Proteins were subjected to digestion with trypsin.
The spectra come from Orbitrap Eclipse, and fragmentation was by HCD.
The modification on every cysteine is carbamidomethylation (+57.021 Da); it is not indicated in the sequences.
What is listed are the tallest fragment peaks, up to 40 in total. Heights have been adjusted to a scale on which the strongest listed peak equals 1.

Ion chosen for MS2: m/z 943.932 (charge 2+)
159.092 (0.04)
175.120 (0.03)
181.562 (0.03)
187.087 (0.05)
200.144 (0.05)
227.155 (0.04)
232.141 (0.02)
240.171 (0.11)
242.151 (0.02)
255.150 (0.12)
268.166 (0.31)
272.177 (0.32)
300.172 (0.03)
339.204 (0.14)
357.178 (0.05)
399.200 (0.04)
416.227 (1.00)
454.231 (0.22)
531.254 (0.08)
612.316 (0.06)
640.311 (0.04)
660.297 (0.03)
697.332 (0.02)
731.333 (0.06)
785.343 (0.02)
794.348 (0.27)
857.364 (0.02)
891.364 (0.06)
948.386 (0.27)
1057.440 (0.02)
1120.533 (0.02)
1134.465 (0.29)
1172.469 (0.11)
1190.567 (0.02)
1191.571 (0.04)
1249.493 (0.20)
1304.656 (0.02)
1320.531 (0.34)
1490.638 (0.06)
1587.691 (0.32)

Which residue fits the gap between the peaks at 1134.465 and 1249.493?
The step is 115.028; aspartate (D) has residue mass 115.027 and matches it.

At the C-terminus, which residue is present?
R = arginine.

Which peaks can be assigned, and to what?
[(416.23, "y4"), (1320.53, "y12"), (272.18, "a2"), (1587.69, "y14"), (268.17, "internal PK[+42.0106]"), (1134.47, "y10"), (794.35, "y14^2"), (948.39, "y9"), (454.23, "internal PK[+42.0106]AD"), (1249.49, "y11"), (339.20, "internal PK[+42.0106]A"), (240.17, "internal PK[+42.0106]-CO"), (531.25, "y5"), (891.36, "y8"), (731.33, "y7"), (1490.64, "y13"), (357.18, "internal K[+42.0106]AD"), (159.09, "Imm-W"), (399.20, "y4-NH3"), (640.31, "internal PK[+42.0106]ADW"), (660.30, "y6"), (300.17, "b2"), (175.12, "y1"), (785.34, "y14-H2O^2"), (697.33, "internal PK[+42.0106]ADWG"), (232.14, "y2"), (242.15, "internal K[+42.0106]A")]

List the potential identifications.
WIPK[+42.0106]ADWGCAEDPSGR
Match confidence: confident, 99%

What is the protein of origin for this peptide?
Asparagine synthetase [glutamine-hydrolyzing] 1 (ASN1, P49089), residues 547 to 562; the same sequence is also encoded elsewhere (other genes: 1).